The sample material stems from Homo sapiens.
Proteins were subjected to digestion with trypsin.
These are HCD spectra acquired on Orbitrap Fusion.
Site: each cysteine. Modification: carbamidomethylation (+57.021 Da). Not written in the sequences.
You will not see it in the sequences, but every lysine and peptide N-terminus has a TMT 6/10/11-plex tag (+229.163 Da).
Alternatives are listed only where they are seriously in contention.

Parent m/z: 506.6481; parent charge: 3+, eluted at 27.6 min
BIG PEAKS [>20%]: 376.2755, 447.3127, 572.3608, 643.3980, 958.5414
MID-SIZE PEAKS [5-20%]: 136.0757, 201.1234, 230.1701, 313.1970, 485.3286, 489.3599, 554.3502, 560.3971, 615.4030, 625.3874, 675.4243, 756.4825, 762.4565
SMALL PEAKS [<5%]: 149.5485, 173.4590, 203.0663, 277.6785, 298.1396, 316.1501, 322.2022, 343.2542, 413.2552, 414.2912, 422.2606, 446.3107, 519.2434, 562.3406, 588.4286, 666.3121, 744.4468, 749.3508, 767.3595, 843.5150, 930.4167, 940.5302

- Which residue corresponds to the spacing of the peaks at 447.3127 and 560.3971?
  Subtraction gives 113.0844, which matches the residue mass of leucine or isoleucine (L/I) (113.0841).

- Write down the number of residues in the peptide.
  11 amino acid residues.

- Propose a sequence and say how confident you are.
  IAASALSDIAK (high, 99%)

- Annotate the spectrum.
  y2	447.3127
b5	643.3980
y1	376.2755
b8	958.5414
b4	572.3608
y3	560.3971
y5	762.4565
y4	675.4243
b4-H2O	554.3502
b6	756.4825
b5-H2O	625.3874
b3	485.3286
cleaved tag	230.1701
int LS	201.1234
a5	615.4030
b2	414.2912
b8-H2O	940.5302
b1	343.2542
b7	843.5150
int LSD	316.1501
int LSD-H2O	298.1396
y5-H2O	744.4468
int SD	203.0663

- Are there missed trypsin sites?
  Zero missed sites.

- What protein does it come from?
  Sperm-associated antigen 6 (SPAG6, O75602), residues 186 to 196.